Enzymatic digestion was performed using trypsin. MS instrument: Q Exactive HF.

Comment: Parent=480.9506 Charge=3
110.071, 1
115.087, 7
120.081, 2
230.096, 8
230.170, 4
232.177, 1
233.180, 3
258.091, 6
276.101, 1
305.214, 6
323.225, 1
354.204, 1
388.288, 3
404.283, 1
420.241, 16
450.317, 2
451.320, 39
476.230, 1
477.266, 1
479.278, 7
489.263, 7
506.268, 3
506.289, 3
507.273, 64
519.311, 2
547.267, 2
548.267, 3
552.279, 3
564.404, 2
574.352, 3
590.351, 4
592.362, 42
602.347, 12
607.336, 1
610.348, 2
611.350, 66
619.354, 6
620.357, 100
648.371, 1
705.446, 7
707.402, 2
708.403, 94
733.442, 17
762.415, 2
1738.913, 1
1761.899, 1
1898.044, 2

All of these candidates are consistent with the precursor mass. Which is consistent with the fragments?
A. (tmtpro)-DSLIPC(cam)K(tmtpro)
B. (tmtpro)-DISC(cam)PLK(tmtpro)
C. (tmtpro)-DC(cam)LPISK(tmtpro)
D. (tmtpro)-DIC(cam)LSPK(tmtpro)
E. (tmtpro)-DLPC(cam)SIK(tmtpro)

A.

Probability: 99%
Explained peaks: 620.36 is b3, 708.40 is y3, 611.35 is y2, 507.27 is b2, 592.36 is a3, 451.32 is y1, 733.44 is b4, 420.24 is b1, 602.35 is b3-18, 230.10 is internal-PC(cam)-28, 705.45 is a4, 489.26 is b2-18, 479.28 is a2, 305.21 is intact tag, 258.09 is internal-PC(cam)